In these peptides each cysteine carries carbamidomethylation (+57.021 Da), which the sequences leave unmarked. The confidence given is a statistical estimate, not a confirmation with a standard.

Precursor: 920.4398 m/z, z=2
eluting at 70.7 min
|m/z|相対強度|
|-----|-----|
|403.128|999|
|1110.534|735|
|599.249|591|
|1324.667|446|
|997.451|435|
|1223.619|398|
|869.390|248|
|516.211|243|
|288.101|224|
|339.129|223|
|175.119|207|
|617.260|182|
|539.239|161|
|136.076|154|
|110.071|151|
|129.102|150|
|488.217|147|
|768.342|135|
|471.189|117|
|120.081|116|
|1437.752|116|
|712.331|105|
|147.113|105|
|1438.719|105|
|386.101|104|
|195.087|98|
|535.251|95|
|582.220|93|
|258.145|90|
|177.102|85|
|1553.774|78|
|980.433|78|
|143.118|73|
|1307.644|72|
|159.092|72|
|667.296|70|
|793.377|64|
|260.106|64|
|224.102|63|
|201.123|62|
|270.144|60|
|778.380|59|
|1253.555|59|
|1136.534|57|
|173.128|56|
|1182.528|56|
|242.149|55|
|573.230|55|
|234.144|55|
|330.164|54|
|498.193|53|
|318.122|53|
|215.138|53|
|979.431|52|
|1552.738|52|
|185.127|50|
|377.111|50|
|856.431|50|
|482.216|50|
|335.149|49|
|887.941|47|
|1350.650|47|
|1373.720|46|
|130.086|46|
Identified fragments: 175.119 = y1 | 335.149 = y2 | 482.216 = y3 | 539.239 = y4 | 667.296 = y5 | 768.342 = y6 | 869.390 = y7 | 997.451 = y8 | 1110.534 = y9 | 1223.619 = y10 | 1324.667 = y11 | 1437.752 = y12 | 288.101 = b2 | 403.128 = b3 | 516.211 = b4 | 617.260 = b5 | 318.122 = y2-NH3 | 980.433 = y8-NH3 | 1307.644 = y11-NH3 | 386.101 = b3-NH3 | 599.249 = b5-H2O | 712.331 = b6-H2O | 260.106 = a2 | 488.217 = a4 | 215.138 = LT internal | 242.149 = IQ internal | 330.164 = DLT internal | 120.081 = imm. F
Candidate sequences:
1) [+42.0106]-MNDLTIIQTTQGFCR 0.99
Modifications: acetylation on the N-terminus
Chemical formula: C77H126N22O26S2
Calculated monoisotopic mass: 1838.8655 Da
Mass error: -0.2 ppm
Explained intensity: 69%
Cleavages seen: 13 of 14
Residues the ladder does not order: M1-N2

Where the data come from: Source species: Homo sapiens. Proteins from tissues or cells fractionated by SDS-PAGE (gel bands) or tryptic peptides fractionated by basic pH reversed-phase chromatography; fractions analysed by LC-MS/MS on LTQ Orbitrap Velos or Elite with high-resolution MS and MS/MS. Recorded for this sample: clinical group: histologically normal; time: adult; material: B cells; extract: SDS-PAGE gel protein fractionation; method: gel fractionation, LTQ Orbitrap Elite; fraction: 10. Peptides were produced with trypsin as the protease. Tandem mass spectra were obtained by HCD.